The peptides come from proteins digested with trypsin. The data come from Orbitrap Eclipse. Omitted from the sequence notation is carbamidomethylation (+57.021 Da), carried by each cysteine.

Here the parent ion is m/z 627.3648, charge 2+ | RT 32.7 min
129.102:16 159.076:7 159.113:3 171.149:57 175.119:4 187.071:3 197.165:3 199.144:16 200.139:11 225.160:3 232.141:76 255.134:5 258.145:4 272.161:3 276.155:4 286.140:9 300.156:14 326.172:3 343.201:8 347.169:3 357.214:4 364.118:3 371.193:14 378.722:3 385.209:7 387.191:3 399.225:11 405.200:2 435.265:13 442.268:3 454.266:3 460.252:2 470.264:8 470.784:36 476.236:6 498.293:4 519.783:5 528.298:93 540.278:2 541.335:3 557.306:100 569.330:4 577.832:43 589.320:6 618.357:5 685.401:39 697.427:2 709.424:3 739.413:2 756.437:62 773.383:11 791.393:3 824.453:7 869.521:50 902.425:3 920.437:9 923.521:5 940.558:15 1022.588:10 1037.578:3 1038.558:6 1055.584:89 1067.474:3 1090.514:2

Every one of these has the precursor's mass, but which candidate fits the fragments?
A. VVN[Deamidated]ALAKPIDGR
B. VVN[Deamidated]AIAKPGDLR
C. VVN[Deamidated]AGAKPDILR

Answer: A

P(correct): 0.99
Fragment annotation: 159.076 = internal N[Deamidated]A-CO | 171.149 = a2 | 175.119 = y1 | 187.071 = internal N[Deamidated]A | 199.144 = b2 | 200.139 = internal AK | 232.141 = y2 | 286.140 = internal VN[Deamidated]A | 300.156 = internal N[Deamidated]AL | 326.172 = internal PID | 343.201 = y6++ | 347.169 = y3 | 357.214 = a4 | 371.193 = internal N[Deamidated]ALA | 378.722 = y7++ | 385.209 = b4 | 399.225 = internal VN[Deamidated]AL | 435.265 = y8++ | 454.266 = internal KPID | 460.252 = y4 | 470.784 = y9++ | 498.293 = b5 | 519.783 = y10-NH3++ | 528.298 = y10++ | 540.278 = y5-NH3 | 541.335 = a6 | 557.306 = y5 | 569.330 = b6 | 577.832 = y11++ | 618.357 = parent-H2O++ | 685.401 = y6 | 697.427 = b7 | 739.413 = y7-NH3 | 756.437 = y7 | 869.521 = y8 | 940.558 = y9 | 1022.588 = b10 | 1037.578 = y10-H2O | 1038.558 = y10-NH3 | 1055.584 = y10